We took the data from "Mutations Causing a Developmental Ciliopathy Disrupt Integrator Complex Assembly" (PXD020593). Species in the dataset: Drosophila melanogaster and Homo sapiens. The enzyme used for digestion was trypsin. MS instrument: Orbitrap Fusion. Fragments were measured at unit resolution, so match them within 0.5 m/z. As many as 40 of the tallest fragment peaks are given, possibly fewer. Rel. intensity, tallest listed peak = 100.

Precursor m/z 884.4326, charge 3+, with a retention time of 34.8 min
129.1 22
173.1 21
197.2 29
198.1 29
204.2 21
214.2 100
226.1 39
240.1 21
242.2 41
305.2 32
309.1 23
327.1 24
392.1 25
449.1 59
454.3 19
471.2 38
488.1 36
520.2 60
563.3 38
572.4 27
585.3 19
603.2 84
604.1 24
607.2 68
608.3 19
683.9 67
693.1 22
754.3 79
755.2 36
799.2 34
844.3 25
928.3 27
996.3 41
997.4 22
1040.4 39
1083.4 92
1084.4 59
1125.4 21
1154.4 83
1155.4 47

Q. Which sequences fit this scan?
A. QIPQFDDPVEQSLASLEFSAGSTGK (confident, 99%)

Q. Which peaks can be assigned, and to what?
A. y(1)-H2O (129.1), y(2) (204.2), a(2) (214.2), b(2) (242.2), y(3) (305.2), y(4) (392.1), y(5) (449.1), y(6) (520.2), b(10) 2+ (585.3), y(7) (607.2), y(7) isotope (608.3), b(12)-H2O 2+ (683.9), b(12) 2+ (693.1), y(8) (754.3), y(8) isotope (755.2), b(7) (844.3), y(10) (996.3), y(10) isotope (997.4), b(9) (1040.4), y(11) (1083.4), y(11) isotope (1084.4), y(12) (1154.4), y(12) isotope (1155.4)

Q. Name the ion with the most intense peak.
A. m/z 214.2 corresponds to a(2), i.e. the first 2 residues (QI), charge 1+, minus CO.

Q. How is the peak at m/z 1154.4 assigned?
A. Peak at m/z 1154.4, assigned y(12): the last 12 residues (ASLEFSAGSTGK), charge 1+.

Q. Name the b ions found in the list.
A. b2, b7, b9, b10 and b12.

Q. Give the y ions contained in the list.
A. y2, y3, y4, y5, y6, y7, y8, y10, y11 and y12.